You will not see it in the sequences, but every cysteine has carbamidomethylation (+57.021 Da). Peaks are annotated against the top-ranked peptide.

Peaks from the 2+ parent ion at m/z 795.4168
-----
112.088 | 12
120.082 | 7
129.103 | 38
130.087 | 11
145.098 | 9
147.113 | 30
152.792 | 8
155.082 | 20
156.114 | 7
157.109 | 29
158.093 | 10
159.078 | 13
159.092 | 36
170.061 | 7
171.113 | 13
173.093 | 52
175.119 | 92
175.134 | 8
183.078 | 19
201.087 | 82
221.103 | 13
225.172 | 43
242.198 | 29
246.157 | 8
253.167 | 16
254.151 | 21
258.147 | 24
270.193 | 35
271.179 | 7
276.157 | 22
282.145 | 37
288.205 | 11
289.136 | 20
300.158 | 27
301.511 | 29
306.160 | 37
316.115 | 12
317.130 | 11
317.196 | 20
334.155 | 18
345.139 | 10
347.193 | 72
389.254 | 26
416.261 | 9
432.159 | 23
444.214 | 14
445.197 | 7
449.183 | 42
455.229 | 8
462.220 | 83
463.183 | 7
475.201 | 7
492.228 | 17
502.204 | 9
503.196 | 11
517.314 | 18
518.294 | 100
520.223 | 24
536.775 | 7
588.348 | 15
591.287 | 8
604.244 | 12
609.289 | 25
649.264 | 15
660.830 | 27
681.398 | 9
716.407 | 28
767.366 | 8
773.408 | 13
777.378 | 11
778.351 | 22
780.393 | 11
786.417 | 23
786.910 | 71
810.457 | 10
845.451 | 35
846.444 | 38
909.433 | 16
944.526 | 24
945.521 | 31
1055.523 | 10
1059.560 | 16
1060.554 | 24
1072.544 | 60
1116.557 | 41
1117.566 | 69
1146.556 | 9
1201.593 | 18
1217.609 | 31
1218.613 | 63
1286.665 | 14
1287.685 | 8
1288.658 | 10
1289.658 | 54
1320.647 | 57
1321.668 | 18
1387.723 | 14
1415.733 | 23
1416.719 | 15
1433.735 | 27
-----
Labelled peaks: y(1) at 175.119 | y(2) at 288.205 | y(3) at 389.254 | y(4) at 518.294 | y(6) at 780.393 | y(7) at 909.433 | y(11) at 1320.647 | y(11)++ at 660.830 | y(12) at 1433.735 | b(2) at 270.193 | b(6) at 681.398 | b(7) at 810.457 | b(9) at 1072.544 | b(9)++ at 536.775 | b(10) at 1201.593 | b(12) at 1415.733 | y(1)-H2O at 157.109 | y(1)-NH3 at 158.093 | y(2)-NH3 at 271.179 | y(12)-NH3 at 1416.719 | b(2)-NH3 at 253.167 | b(9)-NH3 at 1055.523 | a(2) at 242.198 | parent-H2O++ at 786.417 | parent-NH3++ at 786.910 | int. GKEE at 444.214 | imm(R-NH3) at 112.088 | imm(F) at 120.082
Interpretation: RIPGKEEFDETLR
Estimated probability: 0.99
Modified residues: none
Calculated mass: 1588.8209 Da
Intensity explained: 31%
Bond coverage: 8 of 12
Order taken from the database: P3-E6, F8-D9
Looks chimeric with: EAVATGDVEQATVAAR [z=2] - b(2) at 201.087 | y(2) at 246.157 | b(3) at 300.158 | y(3) at 317.196 | y(4) at 416.261 | y(5) at 517.314 | y(6) at 588.348 | y(7) at 716.407 | y(8) at 845.451 | y(9) at 944.526 | y(12) at 1217.609 | y(13) at 1288.658 | y(14) at 1387.723

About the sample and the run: The sample was sourced from Streptomyces peucetius subsp. caesius. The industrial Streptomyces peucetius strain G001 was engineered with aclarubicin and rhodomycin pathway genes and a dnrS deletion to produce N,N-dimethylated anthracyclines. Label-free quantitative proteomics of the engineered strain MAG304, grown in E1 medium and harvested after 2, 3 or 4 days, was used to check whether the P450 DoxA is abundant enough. Digestion protease: trypsin. The instrument was Q Exactive HF, and the fragmentation method was HCD.